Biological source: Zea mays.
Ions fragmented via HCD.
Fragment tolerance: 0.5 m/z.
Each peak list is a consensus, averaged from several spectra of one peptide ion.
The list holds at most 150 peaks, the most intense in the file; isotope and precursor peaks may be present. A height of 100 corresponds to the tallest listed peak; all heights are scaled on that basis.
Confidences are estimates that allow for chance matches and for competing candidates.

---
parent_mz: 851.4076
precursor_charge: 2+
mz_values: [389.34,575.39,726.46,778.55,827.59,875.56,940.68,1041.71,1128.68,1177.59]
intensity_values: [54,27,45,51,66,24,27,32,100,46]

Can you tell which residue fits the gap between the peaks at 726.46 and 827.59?
A gap of 101.13 fits threonine (T), residue mass 101.05.

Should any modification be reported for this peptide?
No, none to report.

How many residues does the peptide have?
Residue count: 15.

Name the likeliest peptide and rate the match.
YGDHTSTITAEHIEK (prob. 0.99)

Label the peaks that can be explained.
389.34 (y3), 726.46 (y6), 827.59 (y7), 940.68 (y8), 1041.71 (y9), 1128.68 (y10), 875.56 (b8), 778.55 (b14^2+)

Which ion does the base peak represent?
The signal at m/z 1128.68 is annotated y10: the last 10 residues (STITAEHIEK), charge 1+.

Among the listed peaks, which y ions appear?
y3, y6, y7, y8, y9 and y10.

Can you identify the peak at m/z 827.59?
You are looking at y7 at m/z 827.59, which corresponds to the last 7 residues (TAEHIEK), charge 1+.